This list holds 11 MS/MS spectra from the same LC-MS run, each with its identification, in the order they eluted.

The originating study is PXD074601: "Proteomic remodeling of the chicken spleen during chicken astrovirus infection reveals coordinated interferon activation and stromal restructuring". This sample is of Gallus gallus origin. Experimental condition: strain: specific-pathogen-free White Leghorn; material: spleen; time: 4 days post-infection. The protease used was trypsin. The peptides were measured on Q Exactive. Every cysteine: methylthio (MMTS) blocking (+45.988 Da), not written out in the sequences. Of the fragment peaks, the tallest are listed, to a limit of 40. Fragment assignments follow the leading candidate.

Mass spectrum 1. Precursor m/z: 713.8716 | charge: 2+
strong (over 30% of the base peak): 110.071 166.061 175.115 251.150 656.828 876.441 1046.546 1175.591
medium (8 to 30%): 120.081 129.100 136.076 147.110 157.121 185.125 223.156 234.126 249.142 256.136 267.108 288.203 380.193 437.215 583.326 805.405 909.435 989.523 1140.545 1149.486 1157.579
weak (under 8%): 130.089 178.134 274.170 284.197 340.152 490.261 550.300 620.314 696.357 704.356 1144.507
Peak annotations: 490.261: y4+, 805.405: y7+, 876.441: y8+, 989.523: y9+, 1046.546: y10+, 1175.591: y11+, 656.828: y12++, 251.150: b2+, 380.193: b3+, 437.215: b4+, 550.300: b5+, 1157.579: y11-H2O+, 223.156: a2+, 267.108: int(HE), 110.071: imm(H)
Plausible peptides:
#1 LHEGLASVEEVSR picked at isotope +1	very high
PTMs: none
Bond coverage: 7 of 12
Protein match: Desmoplakin spectrin-like domain-containing protein (LOC107050955, A0A8V0Y0I0)
Protein's organism: Gallus gallus
Observed mass: 1425.729 Da (M+1 peak)

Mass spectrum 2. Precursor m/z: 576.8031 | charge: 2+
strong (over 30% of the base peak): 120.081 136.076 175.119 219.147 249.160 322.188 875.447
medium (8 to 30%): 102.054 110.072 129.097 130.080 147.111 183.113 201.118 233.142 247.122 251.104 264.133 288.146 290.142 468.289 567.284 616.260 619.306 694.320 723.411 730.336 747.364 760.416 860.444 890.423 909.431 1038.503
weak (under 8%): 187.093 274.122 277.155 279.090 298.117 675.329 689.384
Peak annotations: 147.111: y1+, 689.384: y6+, 760.416: y7+, 875.447: y8+, 1038.503: y9+, 277.155: b2+, 249.160: a2+, 102.054: imm(E), 136.076: imm(Y)
Plausible peptides:
#1 LYDASENVIK picked at isotope +1	high
PTMs: none
Bond coverage: 5 of 9
Observed mass: 1151.592 Da (M+1 peak)

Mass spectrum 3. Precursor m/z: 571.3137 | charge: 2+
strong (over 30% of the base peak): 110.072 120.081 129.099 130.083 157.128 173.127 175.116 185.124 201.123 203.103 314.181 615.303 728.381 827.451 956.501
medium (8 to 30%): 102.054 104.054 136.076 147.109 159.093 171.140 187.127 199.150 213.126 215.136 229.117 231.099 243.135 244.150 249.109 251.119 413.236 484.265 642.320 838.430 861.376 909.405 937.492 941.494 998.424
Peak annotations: 175.116: y1+, 484.265: y4+, 615.303: y5+, 728.381: y6+, 827.451: y7+, 956.501: y8+, 185.124: b2+, 413.236: b4+, 102.054: imm(E), 104.054: imm(M), 110.072: imm(H)
Plausible peptides:
#1 ALEVIMAHTR picked at isotope +1	very high
PTMs: none
Bond coverage: 6 of 9
Observed mass: 1140.613 Da (M+1 peak)

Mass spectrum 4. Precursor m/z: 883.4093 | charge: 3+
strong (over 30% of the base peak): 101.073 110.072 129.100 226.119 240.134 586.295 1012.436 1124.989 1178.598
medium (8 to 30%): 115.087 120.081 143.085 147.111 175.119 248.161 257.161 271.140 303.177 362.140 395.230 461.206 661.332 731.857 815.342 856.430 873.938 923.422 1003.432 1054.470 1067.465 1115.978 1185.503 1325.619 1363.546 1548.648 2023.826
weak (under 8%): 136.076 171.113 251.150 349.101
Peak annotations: 147.111: y1+, 248.161: y2+, 395.230: y3+, 661.332: y5+, 923.422: y7+, 1054.470: y8+, 1185.503: y9+, 1548.648: y12+, 1012.436: y17++, 1124.989: y19++, 271.140: b3+, 731.857: b14++, 1003.432: y17-H2O++, 1067.465: y18-H2O++, 1115.978: y19-H2O++, 240.134: b5-NH3++, 1178.598: b12-H2O+, 115.087: a2+, 226.119: int(PQ), 257.161: int(QK), 110.072: imm(H), 120.081: imm(F)
Plausible peptides:
#1 AAQKPQPGFSSPEHMMFDHEFTK picked at isotope +1	very high
PTMs: none
Bond coverage: 11 of 22
Observed mass: 2647.206 Da (M+1 peak)

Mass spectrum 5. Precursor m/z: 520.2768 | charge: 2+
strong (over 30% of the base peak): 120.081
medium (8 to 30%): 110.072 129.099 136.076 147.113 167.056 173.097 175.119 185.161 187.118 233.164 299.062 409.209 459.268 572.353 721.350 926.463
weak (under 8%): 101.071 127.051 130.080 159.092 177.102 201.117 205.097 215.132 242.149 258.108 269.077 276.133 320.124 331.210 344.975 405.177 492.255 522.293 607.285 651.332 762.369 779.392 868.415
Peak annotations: 147.113: y1+, 409.209: y3+, 522.293: y4+, 651.332: y5+, 779.392: y6+, 926.463: y7+, 762.369: y6-NH3+, 233.164: a2+, 405.177: int(FQE), 101.071: imm(Q), 120.081: imm(F)
Plausible peptides:
#1 IFQEIFDK	high
PTMs: none
Bond coverage: 6 of 7
Observed mass: 1038.539 Da

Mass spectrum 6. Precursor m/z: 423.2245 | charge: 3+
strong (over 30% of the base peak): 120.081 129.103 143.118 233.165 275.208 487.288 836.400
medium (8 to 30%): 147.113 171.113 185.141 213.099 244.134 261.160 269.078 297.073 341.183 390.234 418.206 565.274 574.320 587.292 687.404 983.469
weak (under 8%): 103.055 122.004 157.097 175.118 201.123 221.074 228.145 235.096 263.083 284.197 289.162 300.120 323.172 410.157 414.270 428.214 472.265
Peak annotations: 147.113: y1+, 275.208: y2+, 390.234: y3+, 487.288: y4+, 574.320: y5+, 687.404: y6+, 836.400: y7+, 983.469: y8+, 171.113: b2+, 284.197: b3+, 129.103: y1-H2O+, 143.118: a2+, 201.123: int(LS), 233.165: int(IF-CO), 261.160: int(IF), 269.078: int(FC-CO), 297.073: int(FC), 300.120: int(SPD), 341.183: int(PDK), 410.157: int(IFC), 428.214: int(SPDK), 120.081: imm(F)
Plausible peptides:
#1 AVIFCLSPDKK picked at isotope +1	very high
PTMs: only the fixed ones
Bond coverage: 9 of 10
Protein match: Destrin (DSTN, P18359)
Protein's organism: Gallus gallus
Observed mass: 1266.652 Da (M+1 peak)

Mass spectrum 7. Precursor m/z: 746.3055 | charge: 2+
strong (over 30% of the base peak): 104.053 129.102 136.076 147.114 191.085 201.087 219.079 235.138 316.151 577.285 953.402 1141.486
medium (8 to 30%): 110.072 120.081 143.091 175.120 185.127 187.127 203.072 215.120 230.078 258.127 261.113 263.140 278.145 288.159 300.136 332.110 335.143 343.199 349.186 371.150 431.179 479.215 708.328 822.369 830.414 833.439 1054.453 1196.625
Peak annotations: 147.114: y1+, 349.186: y3+, 577.285: y5+, 708.328: y6+, 822.369: y7+, 953.402: y8+, 1054.453: y9+, 1141.486: y10+, 219.079: b2+, 129.102: y1-H2O+, 332.110: b3-H2O+, 191.085: a2+, 300.136: int(PMA), 431.179: int(MPMA), 104.053: imm(M)
Plausible peptides:
#1 MSMSTMNMPMAMK picked at isotope +1	very high
PTMs: none
Bond coverage: 9 of 12
Observed mass: 1490.596 Da (M+1 peak)

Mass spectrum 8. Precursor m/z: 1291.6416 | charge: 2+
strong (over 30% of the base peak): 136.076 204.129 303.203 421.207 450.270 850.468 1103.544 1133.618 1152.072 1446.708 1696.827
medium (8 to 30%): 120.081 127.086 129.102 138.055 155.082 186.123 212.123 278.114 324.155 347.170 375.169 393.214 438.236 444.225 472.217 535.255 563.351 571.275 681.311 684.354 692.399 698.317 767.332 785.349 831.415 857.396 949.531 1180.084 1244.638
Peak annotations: 303.203: y3+, 450.270: y4+, 563.351: y5+, 692.399: y6+, 850.468: y8+, 949.531: y9+, 1133.618: y11+, 1696.827: y16+, 1103.544: y21++, 1152.072: y22++, 278.114: b3+, 375.169: b4+, 472.217: b5+, 698.317: b7+, 785.349: b8+, 129.102: y1-H2O+, 186.123: y2-H2O+, 1244.638: y12-NH3+, 767.332: b8-H2O+, 347.170: a4+, 444.225: a5+, 127.086: int(GP-CO), 155.082: int(GP), 324.155: int(PPE), 421.207: int(PPPE), 571.275: int(PSVGTE), 120.081: imm(F), 136.076: imm(Y)
Plausible peptides:
#1 YGGPPPESVYSGQQPSVGTEIFVGK picked at isotope +2	very high
PTMs: none
Bond coverage: 13 of 24
Observed mass: 2581.269 Da (M+2 peak)

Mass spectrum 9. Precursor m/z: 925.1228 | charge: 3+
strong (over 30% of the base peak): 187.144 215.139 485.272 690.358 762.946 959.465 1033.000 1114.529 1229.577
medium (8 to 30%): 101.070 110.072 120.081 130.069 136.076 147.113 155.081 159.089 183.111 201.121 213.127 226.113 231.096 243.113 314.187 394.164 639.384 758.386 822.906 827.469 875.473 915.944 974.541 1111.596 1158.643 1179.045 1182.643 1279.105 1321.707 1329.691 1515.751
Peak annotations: 147.113: y1+, 690.358: y6+, 875.473: y8+, 974.541: y9+, 1111.596: y10+, 1182.643: y11+, 1329.691: y12+, 1515.751: y14+, 758.386: y14++, 822.906: y15++, 915.944: y16++, 959.465: y17++, 1033.000: y18++, 1114.529: y19++, 1179.045: y20++, 1229.577: y21++, 1279.105: y22++, 215.139: b2+, 187.144: a2+, 231.096: int(TE), 101.070: imm(Q), 110.072: imm(H), 120.081: imm(F), 136.076: imm(Y)
Plausible peptides:
#1 TLVTEYFSWEGEFAHVGKPFNQGK picked at isotope +2	very high
PTMs: none
Bond coverage: 16 of 23
Observed mass: 2772.347 Da (M+2 peak)

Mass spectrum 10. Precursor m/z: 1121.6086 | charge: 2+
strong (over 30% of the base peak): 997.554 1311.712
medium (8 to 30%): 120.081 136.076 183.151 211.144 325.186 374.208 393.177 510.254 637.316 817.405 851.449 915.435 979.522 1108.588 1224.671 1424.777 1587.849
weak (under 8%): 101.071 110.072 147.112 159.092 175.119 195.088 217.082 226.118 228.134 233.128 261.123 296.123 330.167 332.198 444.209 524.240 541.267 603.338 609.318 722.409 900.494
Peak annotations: 147.112: y1+, 603.338: y5+, 900.494: y8+, 997.554: y9+, 1224.671: y11+, 1311.712: y12+, 1424.777: y13+, 1587.849: y14+, 217.082: b2+, 330.167: b3+, 444.209: b4+, 541.267: b5+, 817.405: b7+, 1108.588: y10-NH3+, 524.240: b5-NH3+, 637.316: b6-NH3+, 183.151: int(PI-CO), 211.144: int(PI), 226.118: int(QP), 228.134: int(LN), 325.186: int(LNP), 374.208: int(PIY), 510.254: int(PPSID), 609.318: int(PPSIDV), 101.071: imm(Q), 136.076: imm(Y)
Plausible peptides:
#1 TDLNPIYISVQPPSIDVLEK picked at isotope +1	very high
PTMs: none
Bond coverage: 12 of 19
Protein match: Guanylate kinase 1 (A0A8V1ACL2)
Protein's organism: Gallus gallus
Observed mass: 2241.203 Da (M+1 peak)

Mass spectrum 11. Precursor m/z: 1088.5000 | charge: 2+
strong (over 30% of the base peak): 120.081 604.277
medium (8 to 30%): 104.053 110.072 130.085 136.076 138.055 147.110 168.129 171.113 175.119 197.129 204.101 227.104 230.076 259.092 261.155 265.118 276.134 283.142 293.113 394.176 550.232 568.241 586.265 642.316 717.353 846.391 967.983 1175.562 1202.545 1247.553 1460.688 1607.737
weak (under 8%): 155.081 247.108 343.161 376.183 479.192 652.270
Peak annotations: 261.155: y2+, 376.183: y3+, 604.277: y5+, 717.353: y6+, 846.391: y7+, 1175.562: y10+, 1460.688: y13+, 1607.737: y14+, 293.113: b2+, 568.241: b5+, 130.085: y1-NH3+, 586.265: y5-H2O+, 479.192: b4-H2O+, 550.232: b5-H2O+, 265.118: a2+, 230.076: int(DN), 276.134: int(FGA), 104.053: imm(M), 120.081: imm(F), 136.076: imm(Y)
Plausible peptides:
#1 EYFGAFGEVESIELPMDNK picked at isotope +1	very high
PTMs: none
Bond coverage: 9 of 18
Protein match: Heteroous nuclear ribonucleoprotein D (HNRNPD, A0A8V0XIC8)
Protein's organism: Gallus gallus
Observed mass: 2174.985 Da (M+1 peak)